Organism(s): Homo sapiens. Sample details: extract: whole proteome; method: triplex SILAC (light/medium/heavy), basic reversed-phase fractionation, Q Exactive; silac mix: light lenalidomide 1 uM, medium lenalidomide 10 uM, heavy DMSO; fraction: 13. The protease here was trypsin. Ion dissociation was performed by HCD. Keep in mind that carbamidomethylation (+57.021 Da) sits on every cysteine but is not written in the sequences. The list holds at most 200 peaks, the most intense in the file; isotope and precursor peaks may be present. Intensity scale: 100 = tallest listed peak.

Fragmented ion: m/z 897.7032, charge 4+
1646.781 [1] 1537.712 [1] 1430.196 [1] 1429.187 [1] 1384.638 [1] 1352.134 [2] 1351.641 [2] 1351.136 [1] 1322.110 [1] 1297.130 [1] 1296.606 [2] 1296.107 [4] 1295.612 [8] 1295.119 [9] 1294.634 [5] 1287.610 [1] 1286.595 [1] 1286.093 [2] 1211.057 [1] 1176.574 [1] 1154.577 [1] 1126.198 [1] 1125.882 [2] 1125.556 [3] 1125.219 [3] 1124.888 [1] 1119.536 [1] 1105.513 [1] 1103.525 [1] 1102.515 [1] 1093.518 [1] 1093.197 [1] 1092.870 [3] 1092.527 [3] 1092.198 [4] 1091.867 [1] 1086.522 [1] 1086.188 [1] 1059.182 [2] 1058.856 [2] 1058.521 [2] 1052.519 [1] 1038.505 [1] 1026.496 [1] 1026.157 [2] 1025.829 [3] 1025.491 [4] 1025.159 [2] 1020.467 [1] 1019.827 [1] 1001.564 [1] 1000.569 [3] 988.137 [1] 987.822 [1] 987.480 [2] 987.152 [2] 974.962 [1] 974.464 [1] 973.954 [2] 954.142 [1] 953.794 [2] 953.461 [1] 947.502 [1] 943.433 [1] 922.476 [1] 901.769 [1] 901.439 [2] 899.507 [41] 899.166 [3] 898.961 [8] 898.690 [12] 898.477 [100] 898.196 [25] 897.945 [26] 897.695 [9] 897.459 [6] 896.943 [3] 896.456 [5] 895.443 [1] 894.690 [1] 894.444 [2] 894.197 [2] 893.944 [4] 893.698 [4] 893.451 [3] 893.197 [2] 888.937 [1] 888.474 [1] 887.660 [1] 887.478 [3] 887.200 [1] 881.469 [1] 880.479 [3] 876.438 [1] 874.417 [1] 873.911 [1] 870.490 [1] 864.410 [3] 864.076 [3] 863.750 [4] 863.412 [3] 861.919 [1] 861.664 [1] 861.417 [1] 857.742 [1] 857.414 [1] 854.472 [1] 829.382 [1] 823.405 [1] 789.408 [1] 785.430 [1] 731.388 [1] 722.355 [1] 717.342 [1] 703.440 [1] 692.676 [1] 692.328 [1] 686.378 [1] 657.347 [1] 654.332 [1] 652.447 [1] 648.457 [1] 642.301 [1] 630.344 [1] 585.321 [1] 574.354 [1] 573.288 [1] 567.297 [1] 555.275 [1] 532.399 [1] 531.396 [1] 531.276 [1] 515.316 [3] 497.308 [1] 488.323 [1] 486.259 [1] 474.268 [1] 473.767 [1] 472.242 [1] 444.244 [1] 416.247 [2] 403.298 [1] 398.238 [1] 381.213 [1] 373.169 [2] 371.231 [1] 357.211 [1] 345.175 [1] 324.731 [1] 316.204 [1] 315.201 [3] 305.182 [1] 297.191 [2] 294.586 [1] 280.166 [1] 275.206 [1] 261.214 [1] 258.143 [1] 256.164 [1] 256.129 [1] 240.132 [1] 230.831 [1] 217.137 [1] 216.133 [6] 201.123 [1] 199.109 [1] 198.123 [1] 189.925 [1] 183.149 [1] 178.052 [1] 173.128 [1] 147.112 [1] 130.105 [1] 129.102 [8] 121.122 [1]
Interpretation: SKVTVDTGVIPASEEKAETPTAAEDDNEGDKKKK
Confidence: 90%
Competing matches: none
Mass error: -0.4 ppm
Intensity explained: 37%
Bonds covered: 18 of 33
Organism: Homo sapiens
Annotation:
- parent^4 isotope, 897.95
- parent^4 2nd isotope, 898.20
- parent^4, 897.70
- y1-18, 129.10
- b2, 216.13
- y24^3 isotope, 863.75
- parent-17^4 2nd isotope, 893.94
- y29^3 isotope, 1025.49
- parent-17^4 isotope, 893.70
- y31^3 isotope, 1092.20
- b3, 315.20
- y31^3 3rd isotope, 1092.87
- y31^3 2nd isotope, 1092.53
- b10, 1000.57
- b9, 887.48
- y32^3 2nd isotope, 1125.56
- y24^3, 863.41
- parent-17^4, 893.45
- y29^3 2nd isotope, 1025.83
- y32^3 isotope, 1125.22
- b5, 515.32
- y29^3 3rd isotope, 1026.16
- parent-18^4, 893.20
- y29^3, 1025.16
- parent-17^4 3rd isotope, 894.20
- b4, 416.25
- y18^2, 973.95
- y32^3 3rd isotope, 1125.88
- b3-18, 297.19
- internal-VDTG, 373.17
- y24-17^2, 1286.09
- y24-17^2 isotope, 1286.60
- y32^3, 1124.89
- b10 isotope, 1001.56
- y18^2 2nd isotope, 974.96
- y4, 531.40
- b5-18, 497.31
- y18^2 isotope, 974.46
- y31^3, 1091.87
- b6, 630.34
- b7, 731.39
- b9 isotope, 888.47
- y9^2, 531.28
- y8^2, 473.77
- b4-18, 398.24
- b2 isotope, 217.14
- b3 isotope, 316.20
- y1-18 isotope, 130.11
- internal-TGV, 258.14
- y15^2, 823.41
- b2-18, 198.12
- y1, 147.11
- y8^2 isotope, 474.27
- y4 isotope, 532.40
- y27^2, 1429.19
- y6, 703.44
- y10, 1176.57
- y2, 275.21
- b9^2, 444.24
- y3, 403.30
- internal-TGV-18, 240.13
- internal-PAS, 256.13
- b2-17, 199.11